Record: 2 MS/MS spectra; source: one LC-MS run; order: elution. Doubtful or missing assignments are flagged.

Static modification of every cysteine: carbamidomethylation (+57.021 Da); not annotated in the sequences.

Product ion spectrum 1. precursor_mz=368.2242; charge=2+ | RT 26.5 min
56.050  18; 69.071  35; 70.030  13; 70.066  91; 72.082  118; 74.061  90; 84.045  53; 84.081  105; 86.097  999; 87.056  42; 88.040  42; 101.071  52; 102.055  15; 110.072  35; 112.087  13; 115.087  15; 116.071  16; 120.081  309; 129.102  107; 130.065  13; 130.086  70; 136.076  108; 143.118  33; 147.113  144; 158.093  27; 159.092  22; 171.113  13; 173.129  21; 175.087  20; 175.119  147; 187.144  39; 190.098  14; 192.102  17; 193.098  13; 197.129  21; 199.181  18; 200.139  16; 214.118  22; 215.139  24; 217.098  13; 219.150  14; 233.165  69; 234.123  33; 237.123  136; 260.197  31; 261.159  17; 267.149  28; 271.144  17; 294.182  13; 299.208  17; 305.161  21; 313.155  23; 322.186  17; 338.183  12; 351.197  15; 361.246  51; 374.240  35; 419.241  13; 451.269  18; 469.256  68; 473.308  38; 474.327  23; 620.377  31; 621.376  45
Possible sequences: no peptide assigned

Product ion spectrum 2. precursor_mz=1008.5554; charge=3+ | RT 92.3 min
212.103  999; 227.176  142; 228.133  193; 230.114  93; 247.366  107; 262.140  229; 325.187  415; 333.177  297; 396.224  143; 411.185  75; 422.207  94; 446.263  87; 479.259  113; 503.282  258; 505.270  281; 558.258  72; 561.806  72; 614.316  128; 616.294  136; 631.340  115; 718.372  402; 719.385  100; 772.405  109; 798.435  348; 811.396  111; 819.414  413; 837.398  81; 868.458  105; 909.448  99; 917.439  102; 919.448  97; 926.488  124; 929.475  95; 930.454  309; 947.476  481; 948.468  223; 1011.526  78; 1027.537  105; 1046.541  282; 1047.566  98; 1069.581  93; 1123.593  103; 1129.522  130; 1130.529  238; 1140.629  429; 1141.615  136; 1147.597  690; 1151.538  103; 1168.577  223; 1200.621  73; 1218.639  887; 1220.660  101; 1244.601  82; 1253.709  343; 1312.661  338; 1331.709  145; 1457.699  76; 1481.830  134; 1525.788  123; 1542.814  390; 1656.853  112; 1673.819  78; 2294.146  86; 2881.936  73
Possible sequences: unidentified

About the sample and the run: The sample is from Homo sapiens. Protease used: trypsin. Tandem mass spectra were obtained on Q Exactive by means of HCD fragmentation.